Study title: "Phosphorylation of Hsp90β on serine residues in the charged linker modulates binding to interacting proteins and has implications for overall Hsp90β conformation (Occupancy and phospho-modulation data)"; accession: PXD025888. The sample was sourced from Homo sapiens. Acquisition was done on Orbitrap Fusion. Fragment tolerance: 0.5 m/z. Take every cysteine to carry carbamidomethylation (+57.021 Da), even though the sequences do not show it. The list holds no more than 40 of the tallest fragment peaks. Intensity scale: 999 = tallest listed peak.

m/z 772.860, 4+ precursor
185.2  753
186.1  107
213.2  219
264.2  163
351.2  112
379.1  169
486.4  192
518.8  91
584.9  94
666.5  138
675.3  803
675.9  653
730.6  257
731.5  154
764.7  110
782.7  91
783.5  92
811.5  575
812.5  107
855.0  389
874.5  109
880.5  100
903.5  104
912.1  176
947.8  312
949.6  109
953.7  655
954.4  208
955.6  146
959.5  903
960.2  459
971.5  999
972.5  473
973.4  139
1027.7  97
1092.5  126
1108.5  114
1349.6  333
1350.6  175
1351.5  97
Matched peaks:
- 185.2: y1
- 213.2: b2
- 486.4: y10(2+)
- 666.5: y21(3+) or y14-18(2+)
- 675.3: y14(2+)
- 782.7: y16(2+)
- 811.5: y17(2+)
- 855.0: y18(2+)
- 874.5: y9
- 912.1: y19(2+)
- 947.8: b21(2+)
- 954.4: y10-17
- 959.5: y31(3+)
- 971.5: y10
- 972.5: y10 M+1
- 1027.7: y22(2+)
- 1092.5: b12
- 1108.5: y11
- 1349.6: y14
- 1350.6: y14 M+1
Peptide call: LVPR(+10.01)PGSGSSSGSSNSGSQPGSHPGSQSGSGER(+10.01) (prob. 99%)
Modifications: a heavy SILAC label on R4 and a heavy SILAC label on R33 | Calculated monoisotopic mass: 3087.4105 Da | Intensity explained: 65% | Organism: Homo sapiens | Neutral mass: 3087.411 Da